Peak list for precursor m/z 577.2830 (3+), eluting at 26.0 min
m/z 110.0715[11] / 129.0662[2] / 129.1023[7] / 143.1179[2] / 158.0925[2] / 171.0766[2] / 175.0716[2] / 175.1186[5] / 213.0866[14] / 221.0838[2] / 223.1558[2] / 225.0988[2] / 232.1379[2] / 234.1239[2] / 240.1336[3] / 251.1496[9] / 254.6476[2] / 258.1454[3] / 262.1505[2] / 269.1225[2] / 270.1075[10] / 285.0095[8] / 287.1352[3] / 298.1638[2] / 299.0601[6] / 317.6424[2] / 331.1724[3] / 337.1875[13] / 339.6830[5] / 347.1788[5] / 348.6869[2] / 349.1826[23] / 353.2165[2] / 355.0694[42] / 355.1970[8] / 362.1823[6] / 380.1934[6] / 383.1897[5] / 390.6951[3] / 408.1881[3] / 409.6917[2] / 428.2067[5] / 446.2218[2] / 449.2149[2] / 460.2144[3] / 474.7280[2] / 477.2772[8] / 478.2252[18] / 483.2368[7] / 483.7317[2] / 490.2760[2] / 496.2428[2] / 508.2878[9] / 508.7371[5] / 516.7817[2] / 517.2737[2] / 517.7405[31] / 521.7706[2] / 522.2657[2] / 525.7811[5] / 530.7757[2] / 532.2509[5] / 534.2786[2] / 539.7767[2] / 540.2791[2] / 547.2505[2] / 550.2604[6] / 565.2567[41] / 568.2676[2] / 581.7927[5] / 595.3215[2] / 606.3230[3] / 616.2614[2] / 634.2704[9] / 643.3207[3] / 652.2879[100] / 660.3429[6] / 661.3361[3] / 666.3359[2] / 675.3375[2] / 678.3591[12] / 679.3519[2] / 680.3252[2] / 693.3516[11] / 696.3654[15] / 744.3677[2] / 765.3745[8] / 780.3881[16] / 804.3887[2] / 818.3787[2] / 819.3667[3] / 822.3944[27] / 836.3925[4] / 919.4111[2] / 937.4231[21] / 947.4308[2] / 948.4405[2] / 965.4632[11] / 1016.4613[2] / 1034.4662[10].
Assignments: immonium H at 110.0715 | y(1)-NH3 at 158.0925 | internal SS at 175.0716 | y(1) at 175.1186 | internal PN[+0.9840] at 213.0866 | internal LH-CO at 223.1558 | internal HS at 225.0988 | b(2)-H2O at 240.1336 | internal LH at 251.1496 | b(4)^2+ at 254.6476 | b(2) at 258.1454 | y(2) at 262.1505 | internal PN[+0.9840]G at 270.1075 | b(5)^2+ at 298.1638 | y(6)-H2O^2+ at 317.6424 | y(3)-H2O at 331.1724 | b(6)-H2O^2+ at 339.6830 | b(6)^2+ at 348.6869 | y(3) at 349.1826 | b(3)-H2O at 353.2165 | internal ELH-H2O at 362.1823 | internal ELH at 380.1934 | y(7)^2+ at 383.1897 | y(4)-H2O at 460.2144 | b(9)-NH3^2+ at 474.7280 | y(4) at 478.2252 | b(9)^2+ at 483.2368 | b(4)-H2O at 490.2760 | b(4) at 508.2878 | y(10)-H2O^2+ at 508.7371 | y(10)^2+ at 517.7405 | b(10)-H2O^2+ at 530.7757 | b(10)^2+ at 539.7767 | b(10)^2+ isotope at 540.2791 | y(5)-H2O at 547.2505 | y(5) at 565.2567 | y(11)^2+ at 568.2676 | b(5) at 595.3215 | y(6) at 652.2879 | b(6)-H2O at 678.3591 | b(6) at 696.3654 | y(7) at 765.3745 | y(8)-H2O at 804.3887 | y(8) at 822.3944 | y(9)-H2O at 919.4111 | y(9) at 937.4231 | b(9)-NH3 at 948.4405 | b(9) at 965.4632 | y(10)-H2O at 1016.4613 | y(10) at 1034.4662
Best candidate: KELHSTPN[+0.9840]GLSSESSR, 99%
PTMs: deamidation on N8
Calculated mass: 1728.8279 Da
Error: -0.4 ppm
Share of listed intensity explained: 66%
Bond coverage: 13 of 15
Organism: Homo sapiens
Measured neutral mass: 1728.827 Da
Stretches of unproven order: K1-E2, L3-H4

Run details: The specimen is from Homo sapiens. The method of fragmentation was HCD.